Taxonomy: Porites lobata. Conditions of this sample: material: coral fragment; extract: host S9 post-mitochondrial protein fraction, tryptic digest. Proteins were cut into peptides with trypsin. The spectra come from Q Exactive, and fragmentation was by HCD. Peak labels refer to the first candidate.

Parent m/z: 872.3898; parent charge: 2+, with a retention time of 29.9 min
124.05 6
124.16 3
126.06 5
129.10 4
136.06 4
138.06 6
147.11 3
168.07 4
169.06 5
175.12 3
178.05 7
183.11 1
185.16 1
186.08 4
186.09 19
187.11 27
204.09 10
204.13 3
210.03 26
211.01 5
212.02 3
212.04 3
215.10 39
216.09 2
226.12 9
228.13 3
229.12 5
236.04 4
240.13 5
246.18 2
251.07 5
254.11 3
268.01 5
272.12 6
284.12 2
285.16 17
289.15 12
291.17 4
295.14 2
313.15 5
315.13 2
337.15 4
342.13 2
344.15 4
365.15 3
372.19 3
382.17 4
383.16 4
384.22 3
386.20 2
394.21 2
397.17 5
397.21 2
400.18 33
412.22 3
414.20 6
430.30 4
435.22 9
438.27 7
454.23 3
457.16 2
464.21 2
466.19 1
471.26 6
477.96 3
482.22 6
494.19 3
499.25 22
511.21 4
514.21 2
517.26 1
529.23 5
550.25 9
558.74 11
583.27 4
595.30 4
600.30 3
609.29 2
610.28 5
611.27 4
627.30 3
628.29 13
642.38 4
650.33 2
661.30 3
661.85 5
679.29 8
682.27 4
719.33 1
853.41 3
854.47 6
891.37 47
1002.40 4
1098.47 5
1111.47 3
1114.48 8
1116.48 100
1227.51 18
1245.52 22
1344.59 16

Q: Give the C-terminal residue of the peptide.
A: Lysine, K.

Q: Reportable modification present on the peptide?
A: No.

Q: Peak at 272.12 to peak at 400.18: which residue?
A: A gap of 128.06 fits glutamine (Q), residue mass 128.06.

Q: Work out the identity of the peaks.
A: 147.11 = y1 +K, 204.13 = y2 +G, 291.17 = y3 +S, 435.22 = y5 +GS, 550.25 = y6 +D, 679.29 = y7 +E, 891.37 = y9 +PD, 1116.48 = y11 +PQ, 558.74 = y11^2+, 1245.52 = y12 +E, 1344.59 = y13 +V, 215.10 = b2 +DV, 272.12 = b3 +G, 400.18 = b4 +Q, 499.25 = b5 +V, 628.29 = b6 +E, 853.41 = b8 +PQ, 129.10 = y1-18, 1002.40 = y10-17, 1098.47 = y11-18, 1227.51 = y12-18, 254.11 = b3-18, 382.17 = b4-18, 383.16 = b4-17, 482.22 = b5-17, 610.28 = b6-18, 611.27 = b6-17, 187.11 = a2, 372.19 = a4, 471.26 = a5, 600.30 = a6, 186.09 = int. GQ, 226.12 = int. PQ, 228.13 = int. QV, 229.12 = int. VE, 285.16 = int. VGQ, 342.13 = int. PDE, 384.22 = int. VGQV, 414.20 = int. GQVE, 454.23 = int. QVEP, 457.16 = int. PDED, 682.27 = int. PQPDED

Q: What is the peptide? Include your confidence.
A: DVGQVEPQPDEDGSSGK
P(correct): 99%
Also possible: none

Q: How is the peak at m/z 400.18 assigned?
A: You are looking at b4 at m/z 400.18, which corresponds to the first 4 residues (DVGQ), charge 1+.